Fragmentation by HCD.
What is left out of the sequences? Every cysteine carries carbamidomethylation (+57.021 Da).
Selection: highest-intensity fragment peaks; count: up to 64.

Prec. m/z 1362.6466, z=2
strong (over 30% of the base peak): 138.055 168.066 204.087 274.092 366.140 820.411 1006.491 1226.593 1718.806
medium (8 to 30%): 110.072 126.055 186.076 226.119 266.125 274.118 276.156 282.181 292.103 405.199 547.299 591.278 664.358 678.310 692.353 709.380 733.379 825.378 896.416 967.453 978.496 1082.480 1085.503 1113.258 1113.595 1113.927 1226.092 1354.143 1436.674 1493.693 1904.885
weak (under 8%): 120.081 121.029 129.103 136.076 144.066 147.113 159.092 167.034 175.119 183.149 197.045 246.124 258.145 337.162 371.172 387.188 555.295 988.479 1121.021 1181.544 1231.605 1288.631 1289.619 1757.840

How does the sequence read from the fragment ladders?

The precursor has m/z 1362.6466 and charge 2+, which gives a neutral mass of 2723.279 Da.

y ions in order from the C-terminus, measured from water plus a proton (19.018):
y1 147.113: +128.095 = K
y2 276.156: +129.043 = E
y3 405.199: +129.043 = E
y4 591.278: +186.079 = W
y5 678.310: +87.032 = S
y6 825.378: +147.068 = F
y7 896.416: +71.038 = A
y8 967.453: +71.037 = A
y9 1082.480: +115.027 = D
y10 1181.544: +99.064 = V
y 1436.674: +255.130 = residues left unassigned
y 1493.693: +57.019 = G
y 1718.806: +225.113 = a gap that could be P + Q
y 1904.885: +186.079 = W
Remaining mass between the last y ion and MH+: 819.40 = residues left unassigned

For the b series, read from the N-terminus and start from a proton (1.007):
b2 274.118: +273.111 = a gap that could be C(+57.02) + L/I, or S + W
b3 371.172: +97.054 = P
b5 555.295: +184.123 = a gap that could be A + L/I
b6 692.353: +137.058 = H
b7 820.411: +128.058 = Q
b8 1006.491: +186.080 = W
b10 1231.605: +225.114 = a gap that could be P + Q
b11 1288.631: +57.026 = G
b 1757.840: +469.209 = residues left unassigned

Sequence with mass gaps: (273.111 Da)P(184.123 Da)HQW(225.114 Da)G(255.130 Da)VDAAFSWEEK.

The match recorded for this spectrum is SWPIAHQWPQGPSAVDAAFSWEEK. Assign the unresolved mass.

SW accounts for the 273.111 gap (calc. 273.111).
IA accounts for the 184.123 gap (calc. 184.121).
PQ accounts for the 225.114 gap (calc. 225.111).
PSA accounts for the 255.130 gap (calc. 255.122).
Its calculated mass is 2723.277 Da, and the precursor gives 2723.279.

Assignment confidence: 0.99
Ion assignments: y1 147.113; y2 276.156; y3 405.199; y4 591.278; y5 678.310; y6 825.378; y7 896.416; y8 967.453; y9 1082.480; y10 1181.544; y13 1436.674; y14 1493.693; y16 1718.806; y17 1904.885; y19^2 1085.503; y20^2 1121.021; y22^2 1226.092; b2 274.118; b3 371.172; b5 555.295; b6 692.353; b7 820.411; b8 1006.491; b10 1231.605; b11 1288.631; b16 1757.840; y1-H2O 129.103; y2-H2O 258.145; y3-H2O 387.188; b8-H2O 988.479; a2 246.124; a6 664.358; a8 978.496; prec-NH3^2 1354.143; internal PQ 226.119; internal HQ 266.125; internal PIA 282.181; internal AHQ 337.162; internal PIAHQ 547.299; internal PIAHQW 733.379; imm H 110.072; imm F 120.081; imm W 159.092; y22^2 iso1 1226.593